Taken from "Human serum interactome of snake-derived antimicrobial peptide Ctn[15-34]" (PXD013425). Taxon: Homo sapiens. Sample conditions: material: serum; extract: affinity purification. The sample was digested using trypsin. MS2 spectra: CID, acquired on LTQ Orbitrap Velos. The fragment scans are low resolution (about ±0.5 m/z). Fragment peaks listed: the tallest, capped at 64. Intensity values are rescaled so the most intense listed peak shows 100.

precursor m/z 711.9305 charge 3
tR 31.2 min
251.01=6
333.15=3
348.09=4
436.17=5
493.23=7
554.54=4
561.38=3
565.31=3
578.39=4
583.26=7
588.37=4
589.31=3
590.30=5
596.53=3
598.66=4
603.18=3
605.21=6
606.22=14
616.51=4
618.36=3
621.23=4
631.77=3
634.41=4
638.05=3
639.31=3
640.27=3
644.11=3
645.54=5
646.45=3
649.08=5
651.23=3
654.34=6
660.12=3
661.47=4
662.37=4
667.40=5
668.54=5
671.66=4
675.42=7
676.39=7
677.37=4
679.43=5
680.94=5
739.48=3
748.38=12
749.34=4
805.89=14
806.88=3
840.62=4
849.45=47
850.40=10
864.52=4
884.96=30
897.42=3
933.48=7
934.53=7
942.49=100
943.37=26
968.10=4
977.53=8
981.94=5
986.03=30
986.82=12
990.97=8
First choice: YSDASDC[+57.0215]HGEDS[+27.9949]QAFC[+57.0215]EK 85%
Calculated monoisotopic mass: 2132.7688 Da | Mass error: +0.4 ppm | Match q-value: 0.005 | From protein: Alpha-2-macroglobulin (A2M, P01023) | Residues: 272-289 | Species: Homo sapiens | Neutral mass: 2132.770 Da
Ion assignments:
mz,ion
251.01,b(2)
436.17,y(3)
583.26,y(4)
621.23,b(6)-H2O
639.31,b(6)
654.34,y(5)
748.38,y(12)^2
805.89,y(13)^2
849.45,y(14)^2
884.96,y(15)^2
897.42,y(7)
942.49,y(16)^2
986.03,y(17)^2